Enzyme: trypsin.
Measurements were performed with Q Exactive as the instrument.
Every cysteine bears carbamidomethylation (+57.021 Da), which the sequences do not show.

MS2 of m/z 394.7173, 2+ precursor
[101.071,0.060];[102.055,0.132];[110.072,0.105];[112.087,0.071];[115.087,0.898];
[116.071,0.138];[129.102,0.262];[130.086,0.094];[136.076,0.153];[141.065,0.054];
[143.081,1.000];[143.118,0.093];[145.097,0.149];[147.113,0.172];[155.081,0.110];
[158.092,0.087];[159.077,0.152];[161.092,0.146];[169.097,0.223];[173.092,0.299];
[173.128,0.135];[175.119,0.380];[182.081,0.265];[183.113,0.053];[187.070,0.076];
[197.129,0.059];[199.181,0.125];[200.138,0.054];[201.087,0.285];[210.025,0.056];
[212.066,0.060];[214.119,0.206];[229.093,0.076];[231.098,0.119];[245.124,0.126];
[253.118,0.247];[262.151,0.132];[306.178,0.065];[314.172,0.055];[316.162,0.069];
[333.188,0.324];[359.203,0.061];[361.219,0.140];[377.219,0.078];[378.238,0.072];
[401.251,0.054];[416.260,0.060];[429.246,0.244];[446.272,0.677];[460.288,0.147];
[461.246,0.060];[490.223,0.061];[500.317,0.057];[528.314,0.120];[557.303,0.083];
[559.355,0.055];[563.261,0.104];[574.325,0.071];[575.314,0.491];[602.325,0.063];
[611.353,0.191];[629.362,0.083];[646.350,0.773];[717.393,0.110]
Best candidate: AAAELASR (confidence 0.99)
Molecular formula: C32H57N11O12
Calculated monoisotopic mass: 787.4188 Da
Share of listed intensity explained: 59%
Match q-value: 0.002
Residues whose order the peaks leave open: none
Labelled peaks: {"imm E": 102.055, "imm R-NH3": 112.087, "a2": 115.087, "internal AS-H2O": 141.065, "b2": 143.081, "y1-NH3": 158.092, "internal AS": 159.077, "internal AE-CO": 173.092, "y1": 175.119, "internal AE": 201.087, "b3": 214.119, "y2-NH3": 245.124, "y2": 262.151, "internal AEL": 314.172, "y3-NH3": 316.162, "y3": 333.188, "y4-NH3": 429.246, "y4": 446.272, "y5-H2O": 557.303, "y5": 575.314, "y6": 646.350, "y7": 717.393}